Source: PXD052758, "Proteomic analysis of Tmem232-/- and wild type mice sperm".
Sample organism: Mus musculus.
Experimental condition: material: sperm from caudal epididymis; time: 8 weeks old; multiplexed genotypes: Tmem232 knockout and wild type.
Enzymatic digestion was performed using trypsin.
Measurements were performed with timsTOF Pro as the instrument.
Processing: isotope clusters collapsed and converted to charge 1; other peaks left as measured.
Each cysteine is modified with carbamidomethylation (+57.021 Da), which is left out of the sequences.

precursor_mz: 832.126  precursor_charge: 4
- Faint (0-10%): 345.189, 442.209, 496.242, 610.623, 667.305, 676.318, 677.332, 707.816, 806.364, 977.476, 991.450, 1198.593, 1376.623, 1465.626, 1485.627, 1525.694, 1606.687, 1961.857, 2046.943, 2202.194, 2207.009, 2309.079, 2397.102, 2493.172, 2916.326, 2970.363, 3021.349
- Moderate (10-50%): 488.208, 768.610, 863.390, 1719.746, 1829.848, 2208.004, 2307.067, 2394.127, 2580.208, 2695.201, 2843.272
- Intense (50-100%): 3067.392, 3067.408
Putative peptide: EEPGAFDWSVYSQHACLIEDKGESWQEK
Chance of being right: 0.90
PTMs: only the fixed ones; Elemental formula: C147H209N37O50S; Calculated mass: 3324.4670 Da; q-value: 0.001; Source protein: Phenylethanolamine N-methyltransferase (Pnmt, P40935); Location: 127-154; Taxon: Mus musculus; Neutral mass: 3324.475 Da; Stretches of unproven order: G4-F6, Y11-Q13, H14-D20, S24-Q26, E27-K28
Fragment annotation:
y26	3067.392
y18	2208.004
y7	863.390
y21	2580.208
y20	2394.127
y15	1829.848
y19	2307.067
y22	2695.201
y25	2970.363
y5	677.332
y8++	496.242
y15+++	610.623
b26++	1525.694
y6	806.364